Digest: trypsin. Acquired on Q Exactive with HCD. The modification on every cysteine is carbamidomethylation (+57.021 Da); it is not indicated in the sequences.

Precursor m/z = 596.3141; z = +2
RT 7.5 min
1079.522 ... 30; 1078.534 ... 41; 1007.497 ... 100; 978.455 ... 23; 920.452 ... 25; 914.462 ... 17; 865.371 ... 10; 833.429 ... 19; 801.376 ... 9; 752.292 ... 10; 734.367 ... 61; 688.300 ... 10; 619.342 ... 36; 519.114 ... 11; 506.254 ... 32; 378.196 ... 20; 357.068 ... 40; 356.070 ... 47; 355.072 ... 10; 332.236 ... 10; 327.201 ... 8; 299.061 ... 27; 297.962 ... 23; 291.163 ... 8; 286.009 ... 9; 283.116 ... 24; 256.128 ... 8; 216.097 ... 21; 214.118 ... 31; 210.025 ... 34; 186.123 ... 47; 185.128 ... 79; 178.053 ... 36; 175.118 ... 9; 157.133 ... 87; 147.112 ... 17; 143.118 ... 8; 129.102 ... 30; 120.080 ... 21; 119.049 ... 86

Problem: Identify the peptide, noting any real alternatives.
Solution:
1. IASSVDIQSSGK | 99%

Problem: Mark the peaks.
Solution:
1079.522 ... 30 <?>; 1078.534 ... 41 <y11+>; 1007.497 ... 100 <y10+>; 978.455 ... 23 <?>; 920.452 ... 25 <y9+>; 914.462 ... 17 <?>; 865.371 ... 10 <?>; 833.429 ... 19 <y8+>; 801.376 ... 9 <?>; 752.292 ... 10 <?>; 734.367 ... 61 <y7+>; 688.300 ... 10 <?>; 619.342 ... 36 <y6+>; 519.114 ... 11 <?>; 506.254 ... 32 <y5+>; 378.196 ... 20 <y4+>; 357.068 ... 40 <?>; 356.070 ... 47 <?>; 355.072 ... 10 <?>; 332.236 ... 10 <?>; 327.201 ... 8 <?>; 299.061 ... 27 <?>; 297.962 ... 23 <?>; 291.163 ... 8 <y3+>; 286.009 ... 9 <?>; 283.116 ... 24 <?>; 256.128 ... 8 <?>; 216.097 ... 21 <QS internal>; 214.118 ... 31 <?>; 210.025 ... 34 <?>; 186.123 ... 47 <y2-H2O+>; 185.128 ... 79 <b2+>; 178.053 ... 36 <?>; 175.118 ... 9 <?>; 157.133 ... 87 <a2+>; 147.112 ... 17 <y1+>; 143.118 ... 8 <?>; 129.102 ... 30 <y1-H2O+>; 120.080 ... 21 <?>; 119.049 ... 86 <?>

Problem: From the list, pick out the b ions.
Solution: b2.

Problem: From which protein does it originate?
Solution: WD40 repeat-containing protein (wdr46, Q54VA5, Dictyostelium discoideum), residues 214 to 225.

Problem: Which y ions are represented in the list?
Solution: y1, y3, y4, y5, y6, y7, y8, y9, y10 and y11.

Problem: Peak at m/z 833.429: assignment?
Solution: That's y8+ at m/z 833.429, in other words the last 8 residues (VDIQSSGK), charge 1+.